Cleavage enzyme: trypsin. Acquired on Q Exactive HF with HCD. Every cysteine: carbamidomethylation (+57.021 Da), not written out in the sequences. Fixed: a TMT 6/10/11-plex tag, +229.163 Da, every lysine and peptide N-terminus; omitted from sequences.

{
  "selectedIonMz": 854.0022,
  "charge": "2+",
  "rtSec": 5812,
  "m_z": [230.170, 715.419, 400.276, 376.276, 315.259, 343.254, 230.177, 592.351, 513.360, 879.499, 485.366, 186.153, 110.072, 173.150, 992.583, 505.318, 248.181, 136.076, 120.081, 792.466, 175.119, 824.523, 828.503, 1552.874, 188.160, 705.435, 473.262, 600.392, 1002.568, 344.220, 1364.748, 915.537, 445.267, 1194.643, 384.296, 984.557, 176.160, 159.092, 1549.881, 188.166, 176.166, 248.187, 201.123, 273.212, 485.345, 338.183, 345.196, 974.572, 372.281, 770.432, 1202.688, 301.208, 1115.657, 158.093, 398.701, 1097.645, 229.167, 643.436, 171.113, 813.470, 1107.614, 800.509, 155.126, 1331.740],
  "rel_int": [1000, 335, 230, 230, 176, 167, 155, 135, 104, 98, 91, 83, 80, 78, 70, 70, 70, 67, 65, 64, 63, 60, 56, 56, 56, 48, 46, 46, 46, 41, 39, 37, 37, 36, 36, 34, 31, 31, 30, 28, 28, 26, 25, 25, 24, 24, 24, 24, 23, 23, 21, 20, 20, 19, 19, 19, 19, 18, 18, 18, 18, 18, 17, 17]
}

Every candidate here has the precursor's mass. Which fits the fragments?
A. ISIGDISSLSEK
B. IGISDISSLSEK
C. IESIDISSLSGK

B

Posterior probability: 99%
Identified fragments: 171.113 is GI internal | 201.123 is IS internal | 230.170 is intact tag | 315.259 is a1 | 343.254 is b1 | 372.281 is a2 | 376.276 is y1 | 400.276 is b2 | 485.366 is a3 | 505.318 is y2 | 513.360 is b3 | 592.351 is y3 | 600.392 is b4 | 705.435 is y4 | 715.419 is b5 | 792.466 is y5 | 800.509 is a6 | 828.503 is b6 | 879.499 is y6 | 915.537 is b7 | 974.572 is y7-H2O | 984.557 is b8-H2O | 992.583 is y7 | 1002.568 is b8 | 1097.645 is b9-H2O | 1107.614 is y8 | 1115.657 is b9 | 1194.643 is y9 | 1202.688 is b10 | 1364.748 is y11